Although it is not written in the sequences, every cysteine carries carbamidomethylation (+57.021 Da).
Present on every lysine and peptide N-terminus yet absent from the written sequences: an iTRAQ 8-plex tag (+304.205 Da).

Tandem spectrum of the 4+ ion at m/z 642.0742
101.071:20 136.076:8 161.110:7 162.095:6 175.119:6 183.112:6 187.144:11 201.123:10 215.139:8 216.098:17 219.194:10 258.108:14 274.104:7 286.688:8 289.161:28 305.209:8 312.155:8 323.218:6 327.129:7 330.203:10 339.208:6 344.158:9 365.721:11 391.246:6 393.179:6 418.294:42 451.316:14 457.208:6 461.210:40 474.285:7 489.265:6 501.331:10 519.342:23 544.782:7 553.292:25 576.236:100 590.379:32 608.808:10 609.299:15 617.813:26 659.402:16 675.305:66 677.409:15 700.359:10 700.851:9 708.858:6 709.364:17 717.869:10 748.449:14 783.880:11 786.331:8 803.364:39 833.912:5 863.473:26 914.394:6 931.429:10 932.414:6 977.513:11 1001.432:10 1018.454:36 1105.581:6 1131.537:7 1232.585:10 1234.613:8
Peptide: LTASADNQEVTISQQVDGDNR
Confidence: 0.99
Chemical formula: C97[13C]7H173N32[15N]O42
Theoretical neutral mass: 2564.2621 Da
Mass error: +2.2 ppm
Bonds covered: 19 of 20
Neutral mass: 2564.268 Da
Assigned peaks:
* 101.07 = imm. Q
* 175.12 = y1
* 183.11 = int VT-H2O
* 187.14 = int TI-CO
* 201.12 = int VT
* 215.14 = int TI
* 216.10 = int SQ
* 258.11 = int QE
* 274.10 = int SAD
* 289.16 = y2
* 344.16 = int SQQ
* 393.18 = y7-H2O^2+
* 418.29 = b1
* 457.21 = y8-H2O^2+
* 461.21 = y4
* 501.33 = b2-H2O
* 519.34 = b2
* 576.24 = y5
* 590.38 = b3
* 659.40 = b4-H2O
* 675.31 = y6
* 677.41 = b4
* 748.45 = b5
* 786.33 = y7-NH3
* 803.36 = y7
* 863.47 = b6
* 914.39 = y8-NH3
* 931.43 = y8
* 977.51 = b7
* 1001.43 = y9-NH3
* 1018.45 = y9
* 1105.58 = b8
* 1131.54 = y10
* 1232.59 = y11
* 1234.61 = b9

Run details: Biological source: Phaeodactylum tricornutum. Sample details: material: cells. Cleavage enzyme: trypsin. Analysis was carried out on LTQ Orbitrap Velos.